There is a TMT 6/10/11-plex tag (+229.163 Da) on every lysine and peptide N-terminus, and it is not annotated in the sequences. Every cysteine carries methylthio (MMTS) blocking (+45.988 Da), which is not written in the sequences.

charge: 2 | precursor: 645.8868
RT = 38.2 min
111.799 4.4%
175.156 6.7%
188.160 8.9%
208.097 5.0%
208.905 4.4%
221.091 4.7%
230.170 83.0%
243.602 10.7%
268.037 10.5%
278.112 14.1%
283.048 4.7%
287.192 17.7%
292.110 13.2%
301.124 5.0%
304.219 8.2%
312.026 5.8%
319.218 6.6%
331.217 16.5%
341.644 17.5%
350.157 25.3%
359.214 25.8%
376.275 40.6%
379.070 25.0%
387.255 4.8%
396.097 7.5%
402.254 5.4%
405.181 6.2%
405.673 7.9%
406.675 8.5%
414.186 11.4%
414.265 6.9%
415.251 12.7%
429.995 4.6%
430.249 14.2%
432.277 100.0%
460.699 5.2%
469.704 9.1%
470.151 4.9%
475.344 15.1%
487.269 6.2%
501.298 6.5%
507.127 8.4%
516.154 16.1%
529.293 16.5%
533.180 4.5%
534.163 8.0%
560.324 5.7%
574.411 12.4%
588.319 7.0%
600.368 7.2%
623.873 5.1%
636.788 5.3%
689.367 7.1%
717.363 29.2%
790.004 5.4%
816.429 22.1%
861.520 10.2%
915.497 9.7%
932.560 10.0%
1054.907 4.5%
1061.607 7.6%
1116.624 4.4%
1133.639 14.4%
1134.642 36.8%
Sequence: EAGTEVVK, probability 0.99
Mods: only the fixed ones
Calculated monoisotopic mass: 1289.7597 Da
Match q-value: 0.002
Protein's organism: Oryctolagus cuniculus
Specificity: one end was not made by the enzyme
Order not fixed by the main ion series: none
Matched peaks:
- cleaved tag, 230.170
- a1, 331.217
- b1, 359.214
- y1, 376.275
- a2, 402.254
- b2, 430.249
- y2, 475.344
- b3, 487.269
- a4, 560.324
- y3, 574.411
- b4, 588.319
- a5, 689.367
- b5, 717.363
- b6, 816.429
- y6, 861.520
- b7, 915.497
- y7, 932.560

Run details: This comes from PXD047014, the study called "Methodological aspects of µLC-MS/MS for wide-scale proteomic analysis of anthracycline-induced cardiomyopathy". The sample under study is from Oryctolagus cuniculus. Conditions of this sample: strain: New Zealand White; material: left ventricular myocardium; tmt channels: daunorubicin-treated and saline control, 3 animals each. The protease used was trypsin. Fragment spectra were generated by HCD and measured on Q Exactive.